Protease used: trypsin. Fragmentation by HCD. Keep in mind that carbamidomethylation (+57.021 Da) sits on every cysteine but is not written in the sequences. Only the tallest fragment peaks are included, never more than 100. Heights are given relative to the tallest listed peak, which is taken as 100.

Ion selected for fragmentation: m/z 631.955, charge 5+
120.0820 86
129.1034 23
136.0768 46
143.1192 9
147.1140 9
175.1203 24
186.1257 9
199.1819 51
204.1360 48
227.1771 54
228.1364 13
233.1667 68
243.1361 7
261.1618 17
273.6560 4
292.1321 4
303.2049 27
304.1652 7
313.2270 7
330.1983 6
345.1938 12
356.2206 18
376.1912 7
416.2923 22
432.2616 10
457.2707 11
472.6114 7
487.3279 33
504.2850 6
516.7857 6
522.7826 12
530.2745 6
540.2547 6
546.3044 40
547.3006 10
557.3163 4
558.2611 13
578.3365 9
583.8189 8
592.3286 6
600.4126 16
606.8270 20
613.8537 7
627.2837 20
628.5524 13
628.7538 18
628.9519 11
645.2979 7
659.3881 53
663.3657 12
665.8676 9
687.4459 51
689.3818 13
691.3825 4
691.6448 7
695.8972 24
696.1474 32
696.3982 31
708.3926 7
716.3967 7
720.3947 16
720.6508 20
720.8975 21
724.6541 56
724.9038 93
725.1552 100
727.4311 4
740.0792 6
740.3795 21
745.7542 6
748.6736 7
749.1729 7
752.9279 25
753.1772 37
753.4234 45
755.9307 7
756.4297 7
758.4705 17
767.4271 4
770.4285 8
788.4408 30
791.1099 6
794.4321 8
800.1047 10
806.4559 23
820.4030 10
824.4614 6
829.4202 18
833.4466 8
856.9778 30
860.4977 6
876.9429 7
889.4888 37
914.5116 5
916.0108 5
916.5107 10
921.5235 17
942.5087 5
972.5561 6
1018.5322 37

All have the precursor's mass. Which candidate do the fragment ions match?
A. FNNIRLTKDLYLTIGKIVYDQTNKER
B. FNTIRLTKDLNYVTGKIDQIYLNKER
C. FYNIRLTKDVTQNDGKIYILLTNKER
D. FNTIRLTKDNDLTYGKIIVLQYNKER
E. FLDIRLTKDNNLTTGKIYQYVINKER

Candidate E, FLDIRLTKDNNLTTGKIYQYVINKER. Matched b and y ion counts: 8 for A, 7 for B, 5 for C, 7 for D and 22 for E.

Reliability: very high
Annotation:
120.08	F immonium
233.17	a2
659.39	y5
136.08	Y immonium
546.30	y4
856.98	y14++
175.12	y1
806.46	y13++
606.83	y9++
628.75	prec-NH3^5 isotope
261.16	b2
758.47	b6
921.52	y7
628.55	prec-NH3^5
663.37	y10++
628.95	prec-NH3^5 2nd isotope
916.51	b16++ isotope
432.26	y3
800.10	b20+++
665.87	b11++
756.43	y12++ isotope
755.93	y12++
304.17	y2
376.19	b3
972.56	b17++
516.79	y8-NH3++
504.29	y12+++
330.20	y5++
745.75	b19+++
916.01	b16++
273.66	y4++